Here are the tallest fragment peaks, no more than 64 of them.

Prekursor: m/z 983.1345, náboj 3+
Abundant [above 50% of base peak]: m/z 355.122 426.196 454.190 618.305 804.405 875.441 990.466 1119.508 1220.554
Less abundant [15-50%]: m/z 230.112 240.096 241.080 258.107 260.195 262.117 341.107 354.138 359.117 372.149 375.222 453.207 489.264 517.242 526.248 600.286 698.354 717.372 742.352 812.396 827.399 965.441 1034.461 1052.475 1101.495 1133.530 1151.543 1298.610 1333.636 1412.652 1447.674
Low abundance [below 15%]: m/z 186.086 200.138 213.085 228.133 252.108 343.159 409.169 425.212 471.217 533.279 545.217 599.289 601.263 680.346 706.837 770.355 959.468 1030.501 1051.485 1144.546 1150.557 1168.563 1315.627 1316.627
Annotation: 260.195 -> y2, 375.222 -> y3, 489.264 -> y4, 618.305 -> y5, 717.372 -> y6, 804.405 -> y7, 875.441 -> y8, 990.466 -> y9, 1119.508 -> y10, 1220.554 -> y11, 1333.636 -> y12, 1447.674 -> y13, 258.107 -> b2, 372.149 -> b3, 471.217 -> b4, 1168.563 -> b10, 1315.627 -> b11, 1101.495 -> y10-H2O, 240.096 -> b2-H2O, 241.080 -> b2-NH3, 354.138 -> b3-H2O, 355.122 -> b3-NH3, 453.207 -> b4-H2O, 454.190 -> b4-NH3, 601.263 -> b5-NH3, 827.399 -> b7-H2O, 965.441 -> b8-NH3, 1051.485 -> b9-H2O, 1052.475 -> b9-NH3, 526.248 -> b9-H2O++, 1150.557 -> b10-H2O, 1151.543 -> b10-NH3, 1298.610 -> b11-NH3, 1412.652 -> b12-NH3, 742.352 -> b13-NH3++, 230.112 -> a2, 186.086 -> int. NA, 200.138 -> int. LN-CO, 228.133 -> int. LN, 252.108 -> int. NH, 262.117 -> int. FN, 341.107 -> int. END-H2O, 343.159 -> int. ENV, 359.117 -> int. END, 1316.627 -> b11 isotope
Leading candidate: QENVFLNHSVFNANLTEDASVENDLK
Match probability: 99%
Modified residues: none
Chemical formula: C127H195N35O46
Monoisotopic mass: 2946.3995 Da
Precursor mass error: -6.1 ppm
Explained intensity: 79%
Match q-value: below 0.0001
Taxon: Flavobacterium johnsoniae
Precursor neutral mass: 2946.382 Da

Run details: The sample derives from Flavobacterium johnsoniae UW101. Sample conditions: strain: UW101; material: soluble fraction; extract: SDS-PAGE gel bands, trypsin digest. Proteins were digested with trypsin. These spectra were measured on Orbitrap Fusion Lumos.